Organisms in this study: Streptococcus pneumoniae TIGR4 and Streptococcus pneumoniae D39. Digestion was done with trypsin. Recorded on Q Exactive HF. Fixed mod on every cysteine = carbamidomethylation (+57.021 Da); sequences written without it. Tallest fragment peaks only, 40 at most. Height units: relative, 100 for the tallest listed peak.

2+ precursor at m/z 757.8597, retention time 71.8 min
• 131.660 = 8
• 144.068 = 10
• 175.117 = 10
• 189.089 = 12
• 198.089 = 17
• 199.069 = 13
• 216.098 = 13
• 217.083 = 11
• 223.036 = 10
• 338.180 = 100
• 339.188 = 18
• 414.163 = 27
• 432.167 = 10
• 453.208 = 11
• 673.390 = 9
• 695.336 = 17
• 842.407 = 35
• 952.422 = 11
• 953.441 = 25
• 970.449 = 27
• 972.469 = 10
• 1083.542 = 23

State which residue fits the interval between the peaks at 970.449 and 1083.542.
For a gap of 113.093, the match is leucine or isoleucine (L/I), with residue mass 113.084.

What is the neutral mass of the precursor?
1513.705 Da, calculated as (m/z − 1.00728) × 2.

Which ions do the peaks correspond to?
y1 175.117, a2 189.089, b2-18 199.069, internal-TN 216.098, b2 217.083, y2 338.180, b4-18 414.163, b4 432.167, y3 453.208, y5 695.336, y6 842.407, y7-17 953.441, y7 970.449, y8 1083.542

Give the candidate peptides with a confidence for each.
- DTNTLQFIEDYR [high]

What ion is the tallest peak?
m/z 338.180 is y2: the last 2 residues (YR), charge 1+.

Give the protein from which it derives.
Glutamate--tRNA ligase (gltX, Q04IA3, Streptococcus pneumoniae), residues 260 to 271.

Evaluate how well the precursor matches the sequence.
Calculated m/z: 757.8597; error: 0.0 ppm.